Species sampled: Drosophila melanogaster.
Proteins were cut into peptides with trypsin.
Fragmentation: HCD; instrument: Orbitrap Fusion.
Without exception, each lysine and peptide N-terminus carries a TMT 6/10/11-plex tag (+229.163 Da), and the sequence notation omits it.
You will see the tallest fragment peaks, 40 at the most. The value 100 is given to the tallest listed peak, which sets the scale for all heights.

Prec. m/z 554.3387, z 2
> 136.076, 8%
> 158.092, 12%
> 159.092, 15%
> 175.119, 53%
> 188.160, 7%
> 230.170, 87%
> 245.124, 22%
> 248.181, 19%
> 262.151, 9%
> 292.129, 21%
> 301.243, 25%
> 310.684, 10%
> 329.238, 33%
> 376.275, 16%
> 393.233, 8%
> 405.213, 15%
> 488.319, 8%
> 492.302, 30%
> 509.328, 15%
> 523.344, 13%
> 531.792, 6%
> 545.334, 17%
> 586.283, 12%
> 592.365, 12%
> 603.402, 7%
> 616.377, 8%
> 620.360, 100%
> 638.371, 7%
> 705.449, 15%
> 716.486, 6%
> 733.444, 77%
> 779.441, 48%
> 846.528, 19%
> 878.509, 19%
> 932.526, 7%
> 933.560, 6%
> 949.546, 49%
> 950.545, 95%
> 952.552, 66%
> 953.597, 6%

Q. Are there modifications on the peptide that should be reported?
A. No modifications to list.

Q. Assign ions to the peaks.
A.
b3 620.360
intact tag 230.170
b4 733.444
y1 175.119
y6 779.441
b1 329.238
b2 492.302
a1 301.243
y2-NH3 245.124
internal YQ 292.129
b5 846.528
precursor-H2O 2+ 545.334
internal YQL 405.213
a4 705.449
a3 592.365
y1-NH3 158.092
y2 262.151
immonium Y 136.076
y5 616.377
y4 488.319
b6 933.560

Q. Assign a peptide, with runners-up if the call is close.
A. VYQLISR
P(correct): 99%

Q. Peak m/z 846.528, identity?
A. m/z 846.528 is assigned as b5, that is, the first 5 residues (VYQLI), charge 1+.

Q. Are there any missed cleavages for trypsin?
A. No.

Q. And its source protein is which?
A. non-specific serine/threonine protein kinase (msn, Q9W002), residues 1220 to 1226 (shared; other genes: 1).